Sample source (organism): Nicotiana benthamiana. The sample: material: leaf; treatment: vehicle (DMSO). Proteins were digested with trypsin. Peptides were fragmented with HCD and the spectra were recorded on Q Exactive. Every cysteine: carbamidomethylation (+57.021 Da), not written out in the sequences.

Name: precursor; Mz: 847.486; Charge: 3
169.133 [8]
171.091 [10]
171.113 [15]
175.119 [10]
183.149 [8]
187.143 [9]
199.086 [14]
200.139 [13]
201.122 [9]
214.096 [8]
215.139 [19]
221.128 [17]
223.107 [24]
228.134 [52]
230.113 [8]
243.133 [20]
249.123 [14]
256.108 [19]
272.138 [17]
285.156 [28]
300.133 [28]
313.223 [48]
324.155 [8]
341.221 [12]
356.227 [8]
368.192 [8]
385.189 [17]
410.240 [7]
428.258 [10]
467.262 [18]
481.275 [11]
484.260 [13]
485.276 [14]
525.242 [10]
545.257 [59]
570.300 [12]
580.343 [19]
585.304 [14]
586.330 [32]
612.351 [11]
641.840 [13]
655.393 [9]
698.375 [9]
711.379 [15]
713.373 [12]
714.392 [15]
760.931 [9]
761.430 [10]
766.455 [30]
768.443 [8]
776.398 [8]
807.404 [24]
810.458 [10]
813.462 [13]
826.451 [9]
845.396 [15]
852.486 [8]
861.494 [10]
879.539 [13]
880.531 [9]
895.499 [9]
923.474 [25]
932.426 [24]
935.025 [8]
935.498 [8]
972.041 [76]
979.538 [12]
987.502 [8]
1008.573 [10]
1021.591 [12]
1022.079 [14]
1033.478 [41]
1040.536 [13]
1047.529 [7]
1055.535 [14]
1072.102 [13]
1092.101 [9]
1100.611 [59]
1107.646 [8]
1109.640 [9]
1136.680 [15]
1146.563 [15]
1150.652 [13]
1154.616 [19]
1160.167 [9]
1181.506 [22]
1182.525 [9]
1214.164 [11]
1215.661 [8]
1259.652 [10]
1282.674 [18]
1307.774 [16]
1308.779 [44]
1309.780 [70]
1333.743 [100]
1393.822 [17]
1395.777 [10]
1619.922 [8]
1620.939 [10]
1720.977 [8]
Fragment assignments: 972.041: y19^2, 1100.611: y22^2, 228.134: b3, 313.223: a4, 285.156: internal GGIG, 807.404: y8, 223.107: y2, 580.343: b7-H2O, 385.189: internal PGMV, 171.113: b2, 585.304: internal PGMVVT, 1072.102: y21^2, 484.260: internal PGMVV, 200.139: a3, 1150.652: b24-H2O^2, 341.221: b4, 1214.164: y25^2, 481.275: b6-H2O, 1092.101: y22-NH3^2, 935.498: y9, 324.155: y3
Proposed peptide: IGGIGTVPVGRVETGVLKPGMVVTFG
Estimated confidence: 90%
Molecular formula: C115H194N30O32S | Monoisotopic mass: 2539.4196 Da | Bond coverage: 10 of 25 | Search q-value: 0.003 | Precursor neutral mass: 2539.436 Da | Termini: one end was not made by the enzyme | Residues the ladder does not order: T6-V7, P8-L17, P19-V23, F25-G26